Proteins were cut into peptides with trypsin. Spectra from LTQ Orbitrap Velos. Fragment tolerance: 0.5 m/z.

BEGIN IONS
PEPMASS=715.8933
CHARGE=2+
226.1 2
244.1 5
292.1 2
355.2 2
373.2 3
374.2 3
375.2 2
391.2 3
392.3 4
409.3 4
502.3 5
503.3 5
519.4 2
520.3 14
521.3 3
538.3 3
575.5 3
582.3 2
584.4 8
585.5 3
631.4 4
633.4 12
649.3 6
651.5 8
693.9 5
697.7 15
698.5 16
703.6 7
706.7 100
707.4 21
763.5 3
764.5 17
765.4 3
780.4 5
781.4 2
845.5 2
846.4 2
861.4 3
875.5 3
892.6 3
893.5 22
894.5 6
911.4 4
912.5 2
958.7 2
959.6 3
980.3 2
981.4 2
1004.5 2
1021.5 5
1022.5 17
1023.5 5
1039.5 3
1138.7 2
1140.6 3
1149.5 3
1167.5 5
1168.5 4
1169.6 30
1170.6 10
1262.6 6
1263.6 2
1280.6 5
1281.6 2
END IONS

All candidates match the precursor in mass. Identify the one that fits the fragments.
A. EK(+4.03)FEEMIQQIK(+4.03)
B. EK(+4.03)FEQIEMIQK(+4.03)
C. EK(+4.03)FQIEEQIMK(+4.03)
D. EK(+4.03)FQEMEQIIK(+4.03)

A fits best. Matches (b and y ions) = 16 for A, 12 for B, 11 for C and 10 for D.

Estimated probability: 99%
Marked peaks:
* 520.3 = y4
* 633.4 = y5
* 764.5 = y6
* 893.5 = y7
* 1022.5 = y8
* 1169.6 = y9
* 651.5 = y10^2+
* 409.3 = b3
* 538.3 = b4
* 911.4 = b7
* 1039.5 = b8
* 1167.5 = b9
* 1280.6 = b10
* 502.3 = y4-H2O
* 875.5 = y7-H2O
* 1004.5 = y8-H2O
* 244.1 = b2-H2O
* 391.2 = b3-H2O
* 649.3 = b5-H2O
* 780.4 = b6-H2O
* 1021.5 = b8-H2O
* 1149.5 = b9-H2O
* 1262.6 = b10-H2O
* 706.7 = prec-H2O^2+
* 765.4 = y6 isotope
* 912.5 = b7 isotope
* 1023.5 = y8 isotope
* 1170.6 = y9 isotope
* 1281.6 = b10 isotope